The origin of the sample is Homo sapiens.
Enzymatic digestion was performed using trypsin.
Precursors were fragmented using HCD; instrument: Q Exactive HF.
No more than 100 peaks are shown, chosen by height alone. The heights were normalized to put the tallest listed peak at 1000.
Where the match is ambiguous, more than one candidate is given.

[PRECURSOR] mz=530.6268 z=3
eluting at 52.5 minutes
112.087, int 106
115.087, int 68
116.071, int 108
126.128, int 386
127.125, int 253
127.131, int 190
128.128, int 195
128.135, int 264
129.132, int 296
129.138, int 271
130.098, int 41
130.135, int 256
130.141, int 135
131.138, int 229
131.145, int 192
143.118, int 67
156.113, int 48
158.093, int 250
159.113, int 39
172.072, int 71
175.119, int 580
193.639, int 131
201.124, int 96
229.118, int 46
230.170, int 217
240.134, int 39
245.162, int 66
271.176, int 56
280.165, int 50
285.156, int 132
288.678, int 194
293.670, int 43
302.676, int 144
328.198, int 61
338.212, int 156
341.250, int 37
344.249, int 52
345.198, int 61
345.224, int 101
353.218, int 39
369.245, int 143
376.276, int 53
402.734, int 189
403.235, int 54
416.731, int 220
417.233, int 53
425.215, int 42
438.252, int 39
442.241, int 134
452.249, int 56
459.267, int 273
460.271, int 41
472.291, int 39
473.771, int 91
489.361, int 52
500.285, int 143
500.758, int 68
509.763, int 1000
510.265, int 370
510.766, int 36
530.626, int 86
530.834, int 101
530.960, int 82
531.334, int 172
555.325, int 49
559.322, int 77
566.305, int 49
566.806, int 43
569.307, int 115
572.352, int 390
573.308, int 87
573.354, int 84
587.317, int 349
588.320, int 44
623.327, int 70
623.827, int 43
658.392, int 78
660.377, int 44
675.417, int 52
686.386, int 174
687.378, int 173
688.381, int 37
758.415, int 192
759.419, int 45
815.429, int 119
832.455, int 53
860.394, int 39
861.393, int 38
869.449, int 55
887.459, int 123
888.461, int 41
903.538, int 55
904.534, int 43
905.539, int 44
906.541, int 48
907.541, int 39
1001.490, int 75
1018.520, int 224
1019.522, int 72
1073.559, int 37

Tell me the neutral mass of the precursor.
1588.859 Da, from (m/z − 1.00728) × 3.

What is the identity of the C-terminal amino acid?
R, that is, arginine.

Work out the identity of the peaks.
m/z 509.763: b7(2+)
m/z 175.119: y1
m/z 572.352: y5
m/z 126.128: tag reporter
m/z 510.265: b7(2+) 13C
m/z 587.317: b3-NH3
m/z 129.132: tag reporter
m/z 459.267: y4
m/z 129.138: tag reporter
m/z 128.135: tag reporter
m/z 130.135: tag reporter
m/z 127.125: tag reporter
m/z 158.093: y1-NH3
m/z 131.138: tag reporter
m/z 1018.520: b7
m/z 416.731: b5(2+)
m/z 230.170: tag ion
m/z 128.128: tag reporter
m/z 131.145: tag reporter
m/z 758.415: y7
m/z 127.131: tag reporter
m/z 686.386: b4-NH3
m/z 687.378: y6
m/z 302.676: b3(2+)
m/z 500.285: b2-NH3
m/z 130.141: tag reporter
m/z 442.241: y4-NH3
m/z 285.156: internal ING
m/z 193.639: b1(2+)
m/z 887.459: y8
m/z 815.429: b5-NH3
m/z 112.087: imm. R-NH3
m/z 345.224: y3
m/z 201.124: internal VE-CO
m/z 530.626: parent(3+)
m/z 573.354: y5 13C
m/z 530.960: parent(3+) 13C
m/z 1001.490: b7-NH3
m/z 1019.522: b7 13C
m/z 172.072: internal NG
m/z 623.327: b9(2+)
m/z 500.758: b7-H2O(2+)
m/z 328.198: y3-NH3
m/z 452.249: b6(2+)
m/z 271.176: y2-NH3
m/z 869.449: y8-H2O
m/z 417.233: b5(2+) 13C
m/z 832.455: b5
m/z 566.305: b8(2+)
m/z 555.325: y5-NH3
m/z 229.118: internal VE
m/z 759.419: y7 13C
m/z 588.320: b3-NH3 13C
m/z 566.806: b8(2+) 13C
m/z 293.670: b3-H2O(2+)
m/z 623.827: b9(2+) 13C
m/z 888.461: y8 13C
m/z 460.271: y4 13C
m/z 688.381: y6 13C
m/z 1073.559: y10
m/z 510.766: b7(2+) 13C2

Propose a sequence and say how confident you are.
  [TMT6plex]-RMSVEADINGLR - 99%

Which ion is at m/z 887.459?
m/z 887.459 represents y8, namely the last 8 residues (EADINGLR), charge 1+.

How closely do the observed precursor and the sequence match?
By calculation the m/z is 530.6259, which means an error of +1.7 ppm.

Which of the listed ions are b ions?
b1, b3, b5, b6, b7, b8 and b9.

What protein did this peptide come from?
Keratin, type I cytoskeletal 14 (KRT14, P02533), residues 211 to 222; the same sequence is also encoded elsewhere (other genes: 1).